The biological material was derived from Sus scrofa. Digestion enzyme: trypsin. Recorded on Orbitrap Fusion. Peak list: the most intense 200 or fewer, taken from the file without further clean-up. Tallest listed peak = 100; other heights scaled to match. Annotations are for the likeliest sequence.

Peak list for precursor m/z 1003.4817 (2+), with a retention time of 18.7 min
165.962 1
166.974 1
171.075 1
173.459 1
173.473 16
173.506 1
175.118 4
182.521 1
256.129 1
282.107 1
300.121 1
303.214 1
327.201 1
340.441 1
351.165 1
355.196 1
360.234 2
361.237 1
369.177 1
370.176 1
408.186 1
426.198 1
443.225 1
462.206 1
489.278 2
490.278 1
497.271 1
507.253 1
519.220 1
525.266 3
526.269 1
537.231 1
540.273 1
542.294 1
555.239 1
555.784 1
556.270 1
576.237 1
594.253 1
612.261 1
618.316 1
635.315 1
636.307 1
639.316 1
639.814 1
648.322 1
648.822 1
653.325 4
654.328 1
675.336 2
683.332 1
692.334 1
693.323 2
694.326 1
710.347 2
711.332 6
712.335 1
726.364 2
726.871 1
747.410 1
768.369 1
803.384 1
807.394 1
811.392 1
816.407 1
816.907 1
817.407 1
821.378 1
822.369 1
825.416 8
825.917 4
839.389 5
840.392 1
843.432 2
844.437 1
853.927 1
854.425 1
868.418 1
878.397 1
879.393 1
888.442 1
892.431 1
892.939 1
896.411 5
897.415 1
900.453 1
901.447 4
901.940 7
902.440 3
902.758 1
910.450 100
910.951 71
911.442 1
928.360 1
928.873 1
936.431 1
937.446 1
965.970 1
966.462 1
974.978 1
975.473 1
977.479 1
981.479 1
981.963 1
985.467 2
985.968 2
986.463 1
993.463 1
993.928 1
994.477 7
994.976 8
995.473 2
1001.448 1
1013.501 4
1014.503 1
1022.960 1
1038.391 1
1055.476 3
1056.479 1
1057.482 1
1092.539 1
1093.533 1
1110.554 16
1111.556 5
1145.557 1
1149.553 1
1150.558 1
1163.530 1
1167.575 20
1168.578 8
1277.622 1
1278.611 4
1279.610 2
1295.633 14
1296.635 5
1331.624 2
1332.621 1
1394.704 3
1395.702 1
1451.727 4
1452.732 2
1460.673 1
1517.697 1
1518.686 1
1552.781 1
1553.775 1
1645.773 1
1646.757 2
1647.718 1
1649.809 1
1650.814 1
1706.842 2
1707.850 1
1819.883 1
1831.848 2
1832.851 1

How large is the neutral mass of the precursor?
Applying (m/z − 1.00728) × 2 yields 2004.949 Da.

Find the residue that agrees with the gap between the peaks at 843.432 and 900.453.
The peaks are 57.021 apart, matching glycine (G) with residue mass 57.021.

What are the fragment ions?
int P[Oxidation]G 171.075 | y1 175.118 | int GPT 256.129 | b3-H2O 282.107 | b3 300.121 | y2 303.214 | int PTGV 355.196 | y3 360.234 | y3 13C 361.237 | int P[Oxidation]GPT 369.177 | int P[Oxidation]GPT 13C 370.176 | int P[Oxidation]GPTG 426.198 | y4 489.278 | y4 13C 490.278 | y10 2+ 507.253 | int P[Oxidation]GPTGV 525.266 | int P[Oxidation]GPTGV 13C 526.269 | b6-H2O 537.231 | b6 555.239 | y11 2+ 555.784 | b7-H2O 594.253 | b7 612.261 | y5 618.316 | y13-H2O 2+ 639.316 | y13 2+ 648.322 | y13 2+ 13C 648.822 | y6 675.336 | a8 683.332 | b8-H2O 693.323 | b8-H2O 13C 694.326 | b8 711.332 | b8 13C 712.335 | y15 2+ 726.364 | y15 2+ 13C 726.871 | y16-NH3 2+ 768.369 | a9 811.392 | y17-H2O 2+ 816.407 | y17-NH3 2+ 816.907 | y17-NH3 2+ 13C 817.407 | b9-H2O 821.378 | b9-NH3 822.369 | y17 2+ 825.416 | y17 2+ 13C 825.917 | b9 839.389 | b9 13C 840.392 | y8 843.432 | y8 13C 844.437 | y18 2+ 853.927 | y18 2+ 13C 854.425 | a10 868.418 | b10-H2O 878.397 | b10-H2O 13C 879.393 | b10 896.411 | b10 13C 897.415 | y9 900.453 | y19-H2O 2+ 901.447 | y19-NH3 2+ 901.940 | y19-NH3 2+ 13C 902.440 | y19 2+ 910.450 | y19 2+ 13C 910.951 | y20-H2O 2+ 965.970 | y20 2+ 974.978 | y20 2+ 13C 975.473 | b11 993.463 | prec-H2O 2+ 994.477 | prec-H2O 2+ 13C 994.976 | prec-H2O 2+ 13C2 995.473 | y10 1013.501 | y10 13C 1014.503 | y11-H2O 1092.539 | y11-H2O 13C 1093.533 | y11 1110.554 | y11 13C 1111.556 | b13 1163.530 | y12 1167.575 | y12 13C 1168.578 | y13-H2O 1277.622 | y13-NH3 1278.611 | y13-NH3 13C 1279.610 | y13 1295.633 | y13 13C 1296.635 | b15 1331.624 | b15 13C 1332.621 | y14 1394.704 | y14 13C 1395.702 | y15 1451.727 | y15 13C 1452.732 | b17 1517.697 | y16 1552.781 | y16 13C 1553.775 | y18 1706.842 | y18 13C 1707.850 | y19 1819.883 | b20 1831.848 | b20 13C 1832.851

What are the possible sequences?
GEP[Oxidation]GPTGVQGPP[Oxidation]GPAGEEGKR - probable, 90%